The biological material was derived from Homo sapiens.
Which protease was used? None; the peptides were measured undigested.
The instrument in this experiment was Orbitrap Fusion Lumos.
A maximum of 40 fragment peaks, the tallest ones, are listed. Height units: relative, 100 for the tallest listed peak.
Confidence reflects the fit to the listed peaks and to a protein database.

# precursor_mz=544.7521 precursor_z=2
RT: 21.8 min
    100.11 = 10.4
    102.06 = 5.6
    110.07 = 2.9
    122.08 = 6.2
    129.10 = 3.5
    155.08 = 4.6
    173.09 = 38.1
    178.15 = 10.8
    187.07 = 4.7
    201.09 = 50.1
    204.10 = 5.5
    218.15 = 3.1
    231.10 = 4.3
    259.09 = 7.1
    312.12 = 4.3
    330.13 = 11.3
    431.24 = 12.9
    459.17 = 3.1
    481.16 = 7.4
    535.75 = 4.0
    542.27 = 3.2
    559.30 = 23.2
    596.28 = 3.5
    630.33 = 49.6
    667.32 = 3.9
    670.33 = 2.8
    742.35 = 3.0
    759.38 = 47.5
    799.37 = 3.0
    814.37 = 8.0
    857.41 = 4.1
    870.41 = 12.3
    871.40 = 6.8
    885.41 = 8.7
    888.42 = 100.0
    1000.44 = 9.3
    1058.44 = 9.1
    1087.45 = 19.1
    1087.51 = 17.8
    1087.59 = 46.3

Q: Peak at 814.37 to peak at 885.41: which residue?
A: That is a gap of 71.04, so it matches alanine (A) (residue mass 71.04).

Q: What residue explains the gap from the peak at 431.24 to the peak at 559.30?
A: The gap equals 128.06 and corresponds to glutamine (Q), which has a residue mass of 128.06.

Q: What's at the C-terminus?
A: Residue: alanine (A).

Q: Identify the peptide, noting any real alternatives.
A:
- AEEEAQRANA	0.99

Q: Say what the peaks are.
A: 204.10 y_2, 431.24 y_4, 559.30 y_5, 630.33 y_6, 759.38 y_7, 888.42 y_8, 201.09 b_2, 330.13 b_3, 459.17 b_4, 814.37 b_7, 885.41 b_8, 187.07 y_2-NH3, 542.27 y_5-NH3, 742.35 y_7-NH3, 870.41 y_8-H2O, 871.40 y_8-NH3, 1000.44 y_9-NH3, 312.12 b_3-H2O, 173.09 a_2, 857.41 a_8, 535.75 p-H2O²⁺, 231.10 internal-EE-CO, 259.09 internal-EE, 102.06 immonium E

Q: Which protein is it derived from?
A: Myosin-9 (MYH9, P35579), residues 1882 to 1891.

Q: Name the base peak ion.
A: m/z 888.42 corresponds to y_8, i.e. the last 8 residues (EEAQRANA), charge 1+.

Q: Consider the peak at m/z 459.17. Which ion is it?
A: m/z 459.17 is labelled b_4, which refers to the first 4 residues (AEEE), charge 1+.

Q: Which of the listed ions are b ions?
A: b2, b3, b4, b7 and b8.